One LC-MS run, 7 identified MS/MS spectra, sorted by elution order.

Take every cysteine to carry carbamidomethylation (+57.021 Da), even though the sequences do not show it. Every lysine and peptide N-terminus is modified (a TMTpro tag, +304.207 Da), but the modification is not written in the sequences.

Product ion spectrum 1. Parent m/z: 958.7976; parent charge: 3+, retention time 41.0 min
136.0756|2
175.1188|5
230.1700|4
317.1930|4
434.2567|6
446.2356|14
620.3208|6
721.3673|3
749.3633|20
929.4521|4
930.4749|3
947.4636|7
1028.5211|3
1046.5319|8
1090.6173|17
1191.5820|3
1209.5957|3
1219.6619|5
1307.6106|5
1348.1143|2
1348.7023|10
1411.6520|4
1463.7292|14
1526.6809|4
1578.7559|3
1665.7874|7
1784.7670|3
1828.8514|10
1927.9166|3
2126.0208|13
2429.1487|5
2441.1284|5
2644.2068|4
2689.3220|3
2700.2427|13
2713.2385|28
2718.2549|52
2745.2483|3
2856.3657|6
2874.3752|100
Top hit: EGEEPTVYSDDEEPKDEAAR 99%
Intensity explained: 74%
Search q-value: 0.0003
Protein's organism: Rattus norvegicus
Stretches of unproven order: G2-E3, P5-T6, P14-D16
Peaks accounted for: y1 175.12, y3 317.19, y4 446.24, y7 1090.62, y8 1219.66, y9 1348.70, y10 1463.73, y11 1578.76, y12 1665.79, y13 1828.85, y14 1927.92, y16 2126.02, y19 2441.13, b1 434.26, b3 620.32, b4 749.36, b6 947.46, b7 1046.53, b8 1209.60, b10 1411.65, b11 1526.68, b13 1784.77, b16 2429.15, b19 2700.24, b6-H2O 929.45, b7-H2O 1028.52, b8-H2O 1191.58, a4 721.37, p 2874.38, imm. Y 136.08

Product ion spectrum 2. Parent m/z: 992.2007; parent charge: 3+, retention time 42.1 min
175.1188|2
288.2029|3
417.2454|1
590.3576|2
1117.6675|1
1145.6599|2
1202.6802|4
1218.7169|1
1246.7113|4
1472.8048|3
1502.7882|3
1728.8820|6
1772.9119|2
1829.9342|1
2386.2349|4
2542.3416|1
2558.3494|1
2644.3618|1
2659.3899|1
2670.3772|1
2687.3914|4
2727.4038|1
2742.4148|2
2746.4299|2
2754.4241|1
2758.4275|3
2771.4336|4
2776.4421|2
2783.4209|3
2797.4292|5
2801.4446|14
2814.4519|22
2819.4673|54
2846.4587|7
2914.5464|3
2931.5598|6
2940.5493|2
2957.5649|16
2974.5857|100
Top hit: ERPPTFLTPEGNESHKEELR 90%
Intensity explained: 48%
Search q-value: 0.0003
Stretches of unproven order: E1-R2, P3-L7, P9-E10, G11-E13, S14-E17
Peaks accounted for: y1 175.12, y2 288.20, y3 417.25, y7 1202.68, y10 1502.79, y12 1728.88, y13 1829.93, b2 590.36, b7 1145.66, b8 1246.71, b10 1472.80, b13 1772.91, b17 2558.35, b18 2687.39, b18-NH3 2670.38, a7 1117.67, a8 1218.72, a18 2659.39, p 2974.59

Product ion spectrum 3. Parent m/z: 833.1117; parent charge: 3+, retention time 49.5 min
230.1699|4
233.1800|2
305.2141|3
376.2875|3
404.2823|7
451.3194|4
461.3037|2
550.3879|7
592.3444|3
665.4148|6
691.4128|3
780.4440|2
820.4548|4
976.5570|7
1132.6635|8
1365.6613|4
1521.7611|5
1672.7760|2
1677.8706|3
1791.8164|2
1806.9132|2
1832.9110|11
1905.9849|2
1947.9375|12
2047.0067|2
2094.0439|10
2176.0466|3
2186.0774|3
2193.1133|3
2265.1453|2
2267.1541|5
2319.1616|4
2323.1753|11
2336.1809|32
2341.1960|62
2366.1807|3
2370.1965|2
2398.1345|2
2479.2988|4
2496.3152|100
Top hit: VGMVETNSQDRPVDDVK 99%
Intensity explained: 31%
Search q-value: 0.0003
Protein's organism: Rattus norvegicus
Stretches of unproven order: T6-D10, P12-V13
Peaks accounted for: y1 451.32, y2 550.39, y3 665.41, y4 780.44, y6 976.56, y7 1132.66, y12 1677.87, y13 1806.91, y14 1905.98, y16 2094.04, b1 404.28, b2 461.30, b3 592.34, b4 691.41, b5 820.45, b10 1365.66, b11 1521.76, b14 1832.91, b15 1947.94, b16 2047.01, a1 376.29, tag ion 305.21

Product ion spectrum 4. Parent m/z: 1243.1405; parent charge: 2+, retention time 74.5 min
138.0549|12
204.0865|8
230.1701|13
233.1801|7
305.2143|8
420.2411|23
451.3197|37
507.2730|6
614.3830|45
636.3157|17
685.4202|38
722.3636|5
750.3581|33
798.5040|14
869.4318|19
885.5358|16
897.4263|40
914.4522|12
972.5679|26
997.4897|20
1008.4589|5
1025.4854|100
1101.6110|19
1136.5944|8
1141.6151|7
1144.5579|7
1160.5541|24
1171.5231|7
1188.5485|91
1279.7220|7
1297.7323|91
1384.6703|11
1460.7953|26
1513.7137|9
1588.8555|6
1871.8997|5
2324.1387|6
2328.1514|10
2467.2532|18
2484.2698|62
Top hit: DSENFQYPVESSLAYK 99%
Intensity explained: 82%
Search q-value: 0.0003
Protein's organism: Rattus norvegicus
Stretches of unproven order: P8-V9
Peaks accounted for: y1 451.32, y2 614.38, y3 685.42, y4 798.50, y5 885.54, y6 972.57, y7 1101.61, y9 1297.73, y10 1460.80, y11 1588.86, b1 420.24, b2 507.27, b3 636.32, b4 750.36, b5 897.43, b6 1025.49, b7 1188.55, b9 1384.67, b10 1513.71, b14 1871.90, y9-H2O 1279.72, b6-NH3 1008.46, b7-NH3 1171.52, a4 722.36, a5 869.43, a6 997.49, a7 1160.55, tag ion 305.21

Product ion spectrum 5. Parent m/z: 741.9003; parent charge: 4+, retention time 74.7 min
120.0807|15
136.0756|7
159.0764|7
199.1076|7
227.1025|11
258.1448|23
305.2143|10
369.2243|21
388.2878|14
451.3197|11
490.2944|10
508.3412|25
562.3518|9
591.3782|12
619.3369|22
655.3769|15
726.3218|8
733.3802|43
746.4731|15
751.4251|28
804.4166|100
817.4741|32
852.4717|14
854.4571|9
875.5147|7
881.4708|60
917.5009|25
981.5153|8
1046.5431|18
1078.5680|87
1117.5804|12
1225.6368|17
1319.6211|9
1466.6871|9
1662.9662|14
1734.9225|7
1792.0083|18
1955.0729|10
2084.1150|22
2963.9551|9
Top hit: NAENAIEALKEYEPEM[Oxidation]GK 99%
Intensity explained: 66%
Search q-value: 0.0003
Stretches of unproven order: N1-A2, P14-E15
Peaks accounted for: y1 451.32, y2 508.34, y3 655.38, y5 881.47, y9 1734.92, b2 490.29, b3 619.34, b4 733.38, b5 804.42, b6 917.50, b7 1046.54, b8 1117.58, b10 1662.97, b11 1792.01, b12 1955.07, b13 2084.12, y3-CH4SO 591.38, y5-CH4SO 817.47, int EP-CO 199.11, int EP 227.10, int KE 562.35, int EALK 746.47, int KEYE 854.46, imm. Y 136.08, tag ion 305.21

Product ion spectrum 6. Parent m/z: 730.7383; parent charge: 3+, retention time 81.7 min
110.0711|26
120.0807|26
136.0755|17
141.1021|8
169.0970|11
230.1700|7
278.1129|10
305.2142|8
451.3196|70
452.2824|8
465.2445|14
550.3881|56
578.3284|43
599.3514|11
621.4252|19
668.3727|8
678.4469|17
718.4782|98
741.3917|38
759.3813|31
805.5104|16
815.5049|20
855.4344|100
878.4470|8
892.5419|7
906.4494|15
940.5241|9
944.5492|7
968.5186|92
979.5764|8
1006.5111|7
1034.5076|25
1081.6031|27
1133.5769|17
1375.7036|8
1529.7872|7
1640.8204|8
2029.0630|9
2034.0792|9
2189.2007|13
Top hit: FFCFQVLEHQVK 99%
Intensity explained: 38%
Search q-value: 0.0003
Stretches of unproven order: none
Peaks accounted for: y1 451.32, y2 550.39, y3 678.45, y4 815.50, y5 944.55, b1 452.28, b2 599.35, b3 759.38, b4 906.45, b5 1034.51, b6 1133.58, b8 1375.70, b10 1640.82, a5 1006.51, imm. H 110.07, imm. F 120.08, tag ion 305.21
Further peaks fit a co-eluting peptide: CIYNLLQSSSPAVK (3+), giving b2 578.33, y3 621.43, y4 718.48, b3 741.39, y5 805.51, b4 855.43, y6 892.54, b5 968.52, y7 979.58, b6 1081.60

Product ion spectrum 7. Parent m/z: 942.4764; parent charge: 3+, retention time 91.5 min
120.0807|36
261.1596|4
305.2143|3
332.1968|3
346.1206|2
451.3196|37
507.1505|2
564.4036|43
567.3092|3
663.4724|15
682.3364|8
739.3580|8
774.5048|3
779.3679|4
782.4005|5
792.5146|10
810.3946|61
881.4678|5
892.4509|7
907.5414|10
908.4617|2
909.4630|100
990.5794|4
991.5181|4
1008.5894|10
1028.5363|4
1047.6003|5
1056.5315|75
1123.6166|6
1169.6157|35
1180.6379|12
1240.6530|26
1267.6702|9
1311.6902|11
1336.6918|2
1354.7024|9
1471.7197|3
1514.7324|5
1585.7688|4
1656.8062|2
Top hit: FDDGAVFLAACSSGDTDEVLK 99%
Intensity explained: 95%
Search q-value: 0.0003
Protein's organism: Rattus norvegicus
Stretches of unproven order: F1-D2
Peaks accounted for: y1 451.32, y2 564.40, y3 663.47, y4 792.51, y5 907.54, y6 1008.59, y7 1123.62, y8 1180.64, y9 1267.67, y10 1354.70, y11 1514.73, y12 1585.77, y13 1656.81, b2 567.31, b3 682.34, b4 739.36, b5 810.39, b6 909.46, b7 1056.53, b8 1169.62, b9 1240.65, b10 1311.69, b11 1471.72, y4-H2O 774.50, y6-H2O 990.58, y10-H2O 1336.69, a5 782.40, a6 881.47, a7 1028.54, int FL 261.16, int FLA 332.20, imm. F 120.08, tag ion 305.21
Further peaks fit a co-eluting peptide: GGCEAIVDTGTSLLVGPVDEVK (3+), giving b5 779.37, b6 892.45, b7 991.52, y7 1047.60

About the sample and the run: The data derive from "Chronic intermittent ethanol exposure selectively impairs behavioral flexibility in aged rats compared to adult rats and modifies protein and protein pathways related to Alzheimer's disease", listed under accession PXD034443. The sample comes from Rattus norvegicus. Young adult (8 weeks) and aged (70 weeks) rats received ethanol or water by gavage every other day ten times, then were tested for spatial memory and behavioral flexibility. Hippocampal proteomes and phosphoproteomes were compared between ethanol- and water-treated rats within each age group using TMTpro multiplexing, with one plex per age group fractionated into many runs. The sample: material: hippocampus; time: young adult (8 weeks old at start); tmt mix: ethanol gavage and water gavage rats; fraction: 20. Digested with trypsin. Measured on Q Exactive HF.